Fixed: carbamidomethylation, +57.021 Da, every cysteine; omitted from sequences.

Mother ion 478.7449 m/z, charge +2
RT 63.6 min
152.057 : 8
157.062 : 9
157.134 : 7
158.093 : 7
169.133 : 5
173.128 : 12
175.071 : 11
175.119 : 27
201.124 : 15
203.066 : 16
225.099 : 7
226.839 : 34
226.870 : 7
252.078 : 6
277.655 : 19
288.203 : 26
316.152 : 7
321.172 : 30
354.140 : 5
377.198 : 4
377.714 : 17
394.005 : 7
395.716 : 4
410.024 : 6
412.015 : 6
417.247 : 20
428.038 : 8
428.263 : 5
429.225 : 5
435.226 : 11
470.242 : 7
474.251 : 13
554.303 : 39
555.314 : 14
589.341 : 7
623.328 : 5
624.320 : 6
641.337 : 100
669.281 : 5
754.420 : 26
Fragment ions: 175.119 -> y(1), 288.203 -> y(2), 417.247 -> y(3), 554.303 -> y(4), 277.655 -> y(4)++, 641.337 -> y(5), 321.172 -> y(5)++, 754.420 -> y(6), 377.714 -> y(6)++, 435.226 -> y(7)++, 203.066 -> b(2), 316.152 -> b(3), 669.281 -> b(6), 158.093 -> y(1)-NH3, 623.328 -> y(5)-H2O, 175.071 -> a(2), 173.128 -> int. IS-CO, 201.124 -> int. IS, 225.099 -> int. SH, 354.140 -> int. SHE
Peptide matches: {"SDISHELR": "near certain, 99%"}
Calculated monoisotopic mass: 955.4723 Da
Intensity explained: 71%
Bonds covered: 7 of 7
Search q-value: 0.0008
Organism: Escherichia coli
Peptide ends: one end was not made by the enzyme
Order not fixed by the main ion series: none

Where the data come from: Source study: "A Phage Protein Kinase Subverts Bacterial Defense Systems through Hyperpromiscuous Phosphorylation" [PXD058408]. Sample species: Escherichia coli. Cells were lysed in guanidinium buffer, proteins precipitated on filter plates and digested with trypsin, and phosphopeptides enriched with Fe-NTA beads. Recorded for this sample: material: cells. The proteins had been digested by trypsin. Acquired with HCD fragmentation.